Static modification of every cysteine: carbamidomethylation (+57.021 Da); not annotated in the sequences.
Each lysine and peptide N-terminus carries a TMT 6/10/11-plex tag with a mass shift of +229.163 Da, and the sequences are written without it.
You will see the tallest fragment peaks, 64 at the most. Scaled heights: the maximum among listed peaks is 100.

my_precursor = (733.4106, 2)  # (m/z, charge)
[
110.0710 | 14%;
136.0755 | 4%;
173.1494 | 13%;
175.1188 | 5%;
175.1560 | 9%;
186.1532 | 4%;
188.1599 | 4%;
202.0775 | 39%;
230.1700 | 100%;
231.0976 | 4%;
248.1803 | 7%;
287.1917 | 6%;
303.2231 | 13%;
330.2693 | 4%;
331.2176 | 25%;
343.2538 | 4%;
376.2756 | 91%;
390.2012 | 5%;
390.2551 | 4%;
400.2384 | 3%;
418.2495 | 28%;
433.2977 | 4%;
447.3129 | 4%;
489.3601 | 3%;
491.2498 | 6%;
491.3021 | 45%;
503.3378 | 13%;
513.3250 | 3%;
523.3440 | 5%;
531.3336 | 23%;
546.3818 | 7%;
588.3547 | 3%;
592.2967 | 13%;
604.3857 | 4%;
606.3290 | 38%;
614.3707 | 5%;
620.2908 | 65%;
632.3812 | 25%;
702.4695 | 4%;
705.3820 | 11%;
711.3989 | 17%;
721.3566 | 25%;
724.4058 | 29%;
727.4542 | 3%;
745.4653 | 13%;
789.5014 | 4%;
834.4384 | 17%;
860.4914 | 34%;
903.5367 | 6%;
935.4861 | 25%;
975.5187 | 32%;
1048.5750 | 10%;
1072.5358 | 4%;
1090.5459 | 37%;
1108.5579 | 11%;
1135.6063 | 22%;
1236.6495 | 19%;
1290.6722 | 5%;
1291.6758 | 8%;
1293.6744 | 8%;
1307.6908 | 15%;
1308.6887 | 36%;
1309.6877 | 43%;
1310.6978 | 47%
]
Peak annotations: tag ion 230.1700; y1 376.2756; y2 491.3021; y3 606.3290; b8 1090.5459; b6 860.4914; b7 975.5187; prec-H2O^2 724.4058; b2 418.2495; y4 721.3566; b1 331.2176; b4 632.3812; y6 935.4861; b3 531.3336; y8 1135.6063; y5 834.4384; b5 745.4653; a1 303.2231; a3 503.3378; y7 1048.5750; b4-H2O 614.3707; a4 604.3857; b8-H2O 1072.5358; a2 390.2551; b2-H2O 400.2384; b3-H2O 513.3250; b5-H2O 727.4542
Possible peptides:
1. TSLTLN[+0.9840]DDK: 99%
Modified residues: deamidation on N6
Formula: C57[13C]8H110N12[15N]2O23
Mass error: -0.7 ppm
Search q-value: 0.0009
Precursor neutral mass: 1464.807 Da
Order taken from the database: none

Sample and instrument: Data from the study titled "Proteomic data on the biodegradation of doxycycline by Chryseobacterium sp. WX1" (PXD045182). The origin of the sample is Chryseobacterium sp. P567. Sample details: strain: WX1; material: cells; time: 24 h; medium: doxycycline degradation medium. Digestion: trypsin. Measured on Orbitrap Exploris 480 (HCD).